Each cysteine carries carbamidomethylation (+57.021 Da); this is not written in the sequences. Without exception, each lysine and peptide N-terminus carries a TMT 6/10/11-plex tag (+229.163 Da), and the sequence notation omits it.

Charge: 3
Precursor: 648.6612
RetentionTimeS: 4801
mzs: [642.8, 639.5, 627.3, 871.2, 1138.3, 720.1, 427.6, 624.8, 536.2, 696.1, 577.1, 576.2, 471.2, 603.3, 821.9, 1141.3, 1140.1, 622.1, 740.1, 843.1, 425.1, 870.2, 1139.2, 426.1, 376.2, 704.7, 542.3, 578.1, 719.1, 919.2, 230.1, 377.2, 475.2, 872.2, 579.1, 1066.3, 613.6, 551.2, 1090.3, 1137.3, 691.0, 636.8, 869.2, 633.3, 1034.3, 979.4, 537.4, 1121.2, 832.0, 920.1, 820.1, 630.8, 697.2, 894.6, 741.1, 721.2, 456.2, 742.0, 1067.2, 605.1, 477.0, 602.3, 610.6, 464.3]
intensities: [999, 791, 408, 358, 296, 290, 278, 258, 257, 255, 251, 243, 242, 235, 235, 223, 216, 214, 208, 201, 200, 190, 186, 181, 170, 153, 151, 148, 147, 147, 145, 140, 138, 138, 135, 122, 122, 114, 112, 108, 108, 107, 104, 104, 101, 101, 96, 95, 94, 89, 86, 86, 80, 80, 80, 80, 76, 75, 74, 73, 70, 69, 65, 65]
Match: LIFHNSCFCCK
Estimated confidence: confident, 99%
Mods: only the fixed ones | Explained intensity: 32% | Cleavages seen: 8 of 10 | Stretches of unproven order: L1-I2, H4-N5
Fragment assignments: parent-H2O³⁺ = 642.8, b5²⁺ = 427.6, b8²⁺ = 624.8, y2 = 536.2, y3 = 696.1, b6²⁺ = 471.2, b3 = 603.3, y4 = 843.1, y1 = 376.2, b9²⁺ = 704.7, b7-H2O²⁺ = 542.3, b7²⁺ = 551.2, y6 = 1090.3, y2 13C = 537.4, y3 13C = 697.2, b2 = 456.2

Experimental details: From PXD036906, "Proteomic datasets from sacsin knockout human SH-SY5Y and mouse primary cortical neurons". Sample from Mus musculus. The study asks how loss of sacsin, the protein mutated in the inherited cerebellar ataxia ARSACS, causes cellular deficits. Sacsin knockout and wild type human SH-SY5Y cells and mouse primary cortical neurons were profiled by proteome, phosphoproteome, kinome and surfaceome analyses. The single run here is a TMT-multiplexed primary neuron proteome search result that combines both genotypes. enzyme=trypsin. Spectra were acquired by CID fragmentation. Fragment tolerance: 0.5 m/z.